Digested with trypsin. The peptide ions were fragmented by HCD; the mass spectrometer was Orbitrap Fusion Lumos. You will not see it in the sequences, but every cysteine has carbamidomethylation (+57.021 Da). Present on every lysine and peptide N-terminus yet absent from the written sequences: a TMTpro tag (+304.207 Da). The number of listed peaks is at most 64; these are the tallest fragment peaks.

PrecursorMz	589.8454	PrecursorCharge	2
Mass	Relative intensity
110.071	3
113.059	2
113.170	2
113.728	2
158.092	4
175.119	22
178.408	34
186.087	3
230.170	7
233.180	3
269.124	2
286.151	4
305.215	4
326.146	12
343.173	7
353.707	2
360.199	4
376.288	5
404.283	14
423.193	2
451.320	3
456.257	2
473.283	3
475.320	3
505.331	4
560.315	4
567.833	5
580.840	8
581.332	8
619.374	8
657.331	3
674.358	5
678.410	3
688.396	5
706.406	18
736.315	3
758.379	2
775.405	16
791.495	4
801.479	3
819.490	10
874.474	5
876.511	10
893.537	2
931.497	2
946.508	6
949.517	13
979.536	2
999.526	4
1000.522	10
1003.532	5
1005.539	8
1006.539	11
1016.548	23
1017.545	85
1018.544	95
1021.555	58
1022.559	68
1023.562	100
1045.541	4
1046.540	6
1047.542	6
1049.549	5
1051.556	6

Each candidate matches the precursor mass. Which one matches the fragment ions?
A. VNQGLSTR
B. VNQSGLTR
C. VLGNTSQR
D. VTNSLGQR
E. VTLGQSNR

D = VTNSLGQR.

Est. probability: 99%
Peak annotations:
158.092,y1-NH3
175.119,y1
286.151,y2-NH3
305.215,cleaved tag
343.173,y3-NH3
360.199,y3
376.288,a1
404.283,b1
456.257,y4-NH3
473.283,y4
505.331,b2
560.315,y5
580.840,prec-H2O^2+
581.332,prec-NH3^2+
619.374,b3
657.331,y6-NH3
674.358,y6
678.410,a4
688.396,b4-H2O
706.406,b4
758.379,y7-NH3
775.405,y7
791.495,a5
801.479,b5-H2O
819.490,b5
876.511,b6